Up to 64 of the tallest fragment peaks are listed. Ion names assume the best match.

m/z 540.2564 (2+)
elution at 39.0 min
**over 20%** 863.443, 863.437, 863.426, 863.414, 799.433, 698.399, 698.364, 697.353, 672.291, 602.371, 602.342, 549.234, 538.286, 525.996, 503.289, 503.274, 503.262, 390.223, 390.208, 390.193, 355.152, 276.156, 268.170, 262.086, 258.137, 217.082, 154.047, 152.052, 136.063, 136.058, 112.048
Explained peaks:
- 217.08: b_2
- 276.16: y_2
- 390.19: y_3
- 503.29: y_4
- 602.34: y_5
- 672.29: b_6-H2O
- 799.43: y_7-CH4SO
- 863.43: y_7
Assignment: SENM[+15.9949]VLNEK (confidence 99%)
Chemical formula: C43H74N12O18S; Calculated mass: 1078.4965 Da; Precursor mass error: +1.6 ppm; Bond coverage: 5 of 8; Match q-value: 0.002; Protein: ATP synthase subunit beta, mitochondrial (ATP2, P38482); Observed mass: 1078.498 Da; Cleavage: one end was not made by the enzyme; Order not shown by the fragments: S1-E2, N3-M4, E8-K9

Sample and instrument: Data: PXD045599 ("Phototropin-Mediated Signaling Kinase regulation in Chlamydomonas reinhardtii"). Species of origin: Chlamydomonas reinhardtii. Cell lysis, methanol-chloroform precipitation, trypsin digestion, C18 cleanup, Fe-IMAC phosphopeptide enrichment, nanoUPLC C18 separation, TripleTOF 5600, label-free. Digestion protease: trypsin. Source instrument: TripleTOF 5600.